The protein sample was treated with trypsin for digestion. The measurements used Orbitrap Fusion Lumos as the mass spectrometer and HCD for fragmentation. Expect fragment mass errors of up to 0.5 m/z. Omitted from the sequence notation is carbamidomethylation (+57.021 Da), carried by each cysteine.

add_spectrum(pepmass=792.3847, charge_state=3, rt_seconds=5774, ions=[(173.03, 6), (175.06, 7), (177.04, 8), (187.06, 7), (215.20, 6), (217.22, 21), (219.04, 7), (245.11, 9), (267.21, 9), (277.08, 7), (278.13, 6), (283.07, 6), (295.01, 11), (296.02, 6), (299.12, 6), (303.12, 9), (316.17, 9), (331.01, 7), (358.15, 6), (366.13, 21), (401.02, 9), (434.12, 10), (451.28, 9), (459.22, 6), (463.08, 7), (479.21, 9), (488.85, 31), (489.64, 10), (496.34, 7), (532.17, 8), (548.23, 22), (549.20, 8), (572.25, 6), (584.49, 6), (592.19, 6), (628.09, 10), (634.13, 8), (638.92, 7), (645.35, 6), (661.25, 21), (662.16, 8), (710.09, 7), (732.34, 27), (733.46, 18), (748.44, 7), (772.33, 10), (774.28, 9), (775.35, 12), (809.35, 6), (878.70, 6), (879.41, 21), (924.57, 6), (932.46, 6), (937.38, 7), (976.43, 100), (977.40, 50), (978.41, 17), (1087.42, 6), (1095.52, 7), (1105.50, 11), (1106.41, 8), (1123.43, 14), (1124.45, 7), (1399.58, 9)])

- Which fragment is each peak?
  175.06 (y1 +R), 303.12 (y2 +Q), 434.12 (y3 +M), 548.23 (y4 +N), 661.25 (y5 +I), 732.34 (y6 +A), 879.41 (y7 +F), 976.43 (y8 +P), 488.85 (y8 2+), 1105.50 (y9 +E), 295.01 (b2 +FF), 366.13 (b3 +A), 479.21 (b4 +I), 809.35 (b7 +CGL), 937.38 (b8 +Q), 1123.43 (b10 +EG), 1399.58 (b12 +FE), 1087.42 (y9-H2O), 277.08 (b2-H2O), 451.28 (a4), 775.35 (y13-NH3 2+ or y13-H2O 2+), 549.20 (y4 isotope), 662.16 (y5 isotope), 977.40 (y8 isotope), 1124.45 (b10 isotope)

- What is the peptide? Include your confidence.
  FFAICGLQEGFEPFAINMQR (prob. 99%)

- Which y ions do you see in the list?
  y1, y2, y3, y4, y5, y6, y7, y8 and y9.

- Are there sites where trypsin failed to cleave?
  There are none.

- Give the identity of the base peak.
  The m/z 976.43 peak is y8, meaning the last 8 residues (PFAINMQR), charge 1+.